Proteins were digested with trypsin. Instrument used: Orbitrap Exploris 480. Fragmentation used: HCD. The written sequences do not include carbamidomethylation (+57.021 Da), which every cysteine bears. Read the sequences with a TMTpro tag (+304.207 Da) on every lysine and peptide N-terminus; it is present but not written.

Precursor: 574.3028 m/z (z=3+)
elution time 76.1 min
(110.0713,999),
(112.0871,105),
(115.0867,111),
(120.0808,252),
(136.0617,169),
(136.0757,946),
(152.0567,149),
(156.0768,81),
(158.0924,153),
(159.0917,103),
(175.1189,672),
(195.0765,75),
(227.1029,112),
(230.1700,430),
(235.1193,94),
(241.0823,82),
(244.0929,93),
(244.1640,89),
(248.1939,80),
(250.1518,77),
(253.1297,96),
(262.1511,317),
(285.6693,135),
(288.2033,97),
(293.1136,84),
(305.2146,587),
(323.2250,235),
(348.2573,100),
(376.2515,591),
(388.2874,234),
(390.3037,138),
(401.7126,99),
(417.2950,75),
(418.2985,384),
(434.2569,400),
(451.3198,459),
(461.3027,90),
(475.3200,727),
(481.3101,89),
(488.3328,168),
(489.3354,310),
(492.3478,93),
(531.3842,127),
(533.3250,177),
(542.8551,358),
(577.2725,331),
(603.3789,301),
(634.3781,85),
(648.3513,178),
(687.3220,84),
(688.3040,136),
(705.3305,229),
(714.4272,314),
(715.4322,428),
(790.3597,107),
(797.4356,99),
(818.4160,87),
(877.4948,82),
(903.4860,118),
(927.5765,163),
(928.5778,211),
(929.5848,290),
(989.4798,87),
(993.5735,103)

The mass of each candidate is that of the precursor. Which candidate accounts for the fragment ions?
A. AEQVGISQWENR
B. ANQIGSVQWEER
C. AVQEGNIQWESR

AVQEGNIQWESR (C).

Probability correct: 99%
Assigned peaks: b(2) (475.3200); y(1) (175.1189); b(1) (376.2515); tag ion (305.2146); y(4) (577.2725); y(2) (262.1511); b(3) (603.3789); y(5) (705.3305); y(1)-NH3 (158.0924); y(5)-NH3 (688.3040); b(6) (903.4860); Imm-R-NH3 (112.0871); Imm-W (159.0917); a(1) (348.2573); y(8) (989.4798); y(6) (818.4160); y(5)-H2O (687.3220)